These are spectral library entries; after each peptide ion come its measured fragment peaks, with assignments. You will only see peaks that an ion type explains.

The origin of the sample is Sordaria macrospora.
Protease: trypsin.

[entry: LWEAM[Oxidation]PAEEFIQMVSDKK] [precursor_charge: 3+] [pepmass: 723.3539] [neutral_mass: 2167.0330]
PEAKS
272.176/1000 a2
300.170/897 b2
477.268/436 y4
159.092/422 imm W
275.209/396 y2
298.139/392 int PAE
169.097/293 int PA
316.128/219 int WE
707.369/217 y6
201.087/208 int EA
948.506/173 y8
761.391/147 y13++
1521.755/144 y13
427.180/118 int PAEE
429.214/102 b3
1095.593/102 y9
861.400/101 y15-H2O++
926.433/100 y16-NH3++
387.164/100 int WEA
576.334/100 y5
818.403/100 y7-NH3
Certainty: 0.99

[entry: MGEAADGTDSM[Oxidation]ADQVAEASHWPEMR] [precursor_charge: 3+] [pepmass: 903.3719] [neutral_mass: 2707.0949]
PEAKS
532.254/1000 y4
1213.544/602 y10
318.111/473 b3
718.333/448 y5
258.108/437 int GEA
942.423/358 y7
1013.462/328 y8
189.069/278 b2
1142.500/274 y9
306.159/261 y2
855.392/244 y6
1312.606/225 y11
1160.482/224 y21++
1067.453/221 y19++
389.148/212 b4
1440.664/181 y12
930.906/180 y16++
1035.451/178 y19-CH4SO++
1796.795/174 y16-CH4SO
201.087/134 int EA
988.417/131 y17++
575.214/111 b6
1555.699/111 y13
329.144/103 int GEAA
1626.734/101 y14
813.867/87 y14++
1038.940/83 y18++
956.418/76 y17-CH4SO++
Certainty: 0.99

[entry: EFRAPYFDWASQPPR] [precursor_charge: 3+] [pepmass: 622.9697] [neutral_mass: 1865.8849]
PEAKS
584.315/1000 y5
1026.466/909 b8
655.352/815 y6
159.092/768 imm W
369.225/634 y3
764.371/260 b6
841.430/250 y7
956.456/207 y8
352.198/191 y3-NH3
746.364/191 b6-H2O
175.119/182 y1
497.283/156 y4
1008.459/118 b8-H2O
486.246/118 b4-H2O
263.103/83 int FD
302.113/68 int DW
433.219/67 b3
274.117/62 int DW-CO
136.076/53 imm Y
1212.540/49 b9
637.339/48 y6-H2O
216.098/39 int SQ
504.257/39 b4
523.218/36 int PYFD
272.171/30 y2
Certainty: 0.99